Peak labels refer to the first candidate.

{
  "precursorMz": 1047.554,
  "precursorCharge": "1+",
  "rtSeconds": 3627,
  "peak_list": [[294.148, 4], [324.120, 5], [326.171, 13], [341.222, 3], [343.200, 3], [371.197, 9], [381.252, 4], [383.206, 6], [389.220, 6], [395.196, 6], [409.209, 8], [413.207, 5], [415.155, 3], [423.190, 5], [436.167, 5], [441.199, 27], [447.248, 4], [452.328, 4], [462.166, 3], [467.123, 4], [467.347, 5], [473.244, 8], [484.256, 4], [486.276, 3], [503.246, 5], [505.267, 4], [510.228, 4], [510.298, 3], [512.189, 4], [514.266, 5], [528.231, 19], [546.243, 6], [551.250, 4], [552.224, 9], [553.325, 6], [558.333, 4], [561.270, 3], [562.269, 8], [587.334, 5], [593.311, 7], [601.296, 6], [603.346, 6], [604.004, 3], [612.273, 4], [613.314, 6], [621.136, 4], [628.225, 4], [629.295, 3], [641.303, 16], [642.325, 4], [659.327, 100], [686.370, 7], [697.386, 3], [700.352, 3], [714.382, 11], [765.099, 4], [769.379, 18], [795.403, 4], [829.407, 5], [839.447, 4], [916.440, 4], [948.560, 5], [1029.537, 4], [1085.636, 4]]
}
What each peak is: 447.248 y4, 562.269 y5 +D, 659.327 y6 +P, 389.220 b3 +FLQ, 486.276 b4 +P, 601.296 b5 +D, 714.382 b6 +L, 829.407 b7 +D, 916.440 b8 +S, 641.303 y6-H2O, 769.379 y7-H2O, 1029.537 prec-H2O, 326.171 int(PDL), 441.199 int(PDLD), 528.231 int(PDLDS)
Proposed peptides:
1. FLQPDLDSL, probability 0.99
Mods: none
Monoisotopic mass: 1046.5284 Da
Cleavages seen: 6 of 8
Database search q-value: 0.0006
Source protein: Myb-binding protein 1A (MYBBP1A, Q9BQG0)
Residues: 414-422
Protein's organism: Homo sapiens
Measured neutral mass: 1046.547 Da
Order not fixed by the main ion series: F1-Q3

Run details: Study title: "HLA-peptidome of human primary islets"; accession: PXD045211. The specimen is from Homo sapiens. Conditions of this sample: material: pancreatic islets; clinical group: non-diabetic donor; treatment: none (untreated); extract: HLA class I-bound peptides (W6/32 immunoprecipitation). These peptides were analyzed without prior protease digestion. Instrument = timsTOF SCP.